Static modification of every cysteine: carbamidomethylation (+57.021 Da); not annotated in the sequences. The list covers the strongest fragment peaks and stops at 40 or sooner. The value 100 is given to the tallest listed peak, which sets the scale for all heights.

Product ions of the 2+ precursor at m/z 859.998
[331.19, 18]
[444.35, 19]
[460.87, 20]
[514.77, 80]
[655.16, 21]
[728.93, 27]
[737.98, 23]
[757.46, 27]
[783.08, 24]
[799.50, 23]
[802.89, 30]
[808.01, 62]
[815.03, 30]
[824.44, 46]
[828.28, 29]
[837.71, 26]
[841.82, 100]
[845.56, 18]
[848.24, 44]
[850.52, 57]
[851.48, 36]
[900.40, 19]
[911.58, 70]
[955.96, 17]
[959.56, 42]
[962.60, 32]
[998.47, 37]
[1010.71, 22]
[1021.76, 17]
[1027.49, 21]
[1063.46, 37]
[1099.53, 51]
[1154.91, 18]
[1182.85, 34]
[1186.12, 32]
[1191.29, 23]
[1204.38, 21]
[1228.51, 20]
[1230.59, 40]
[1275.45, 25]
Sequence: LLDFMTSSPVIAIALK - almost certain
Chemical formula: C80H135N17O22S; Monoisotopic mass: 1717.9688 Da; Matched intensity: 30%; Cleavages seen: 8 of 15; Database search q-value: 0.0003; Organism: Akkermansia muciniphila; Measured neutral mass: 1717.981 Da; Order taken from the database: L1-F4, P9-I11, A14-K16
What each peak is:
y9: 911.58
precursor-H2O++: 850.52
y11: 1099.53
y8: 824.44
y12: 1230.59
y10: 998.47
b12: 1275.45
y14-H2O++: 737.98
b11: 1204.38
y4: 444.35
y3: 331.19

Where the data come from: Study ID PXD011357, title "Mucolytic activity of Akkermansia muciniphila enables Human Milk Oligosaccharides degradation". The sample was obtained from Akkermansia muciniphila ATCC BAA-835. Recorded for this sample: strain: Muc T (ATCC BAA-835); material: cells; genotype: wild type; medium: basal medium with 0.5% purified mucin; time: 15 h. Digestion of the proteins employed trypsin. Fragmentation by CID; spectra measured on LTQ Orbitrap. Fragment masses are of low resolution, good to about 0.5 m/z.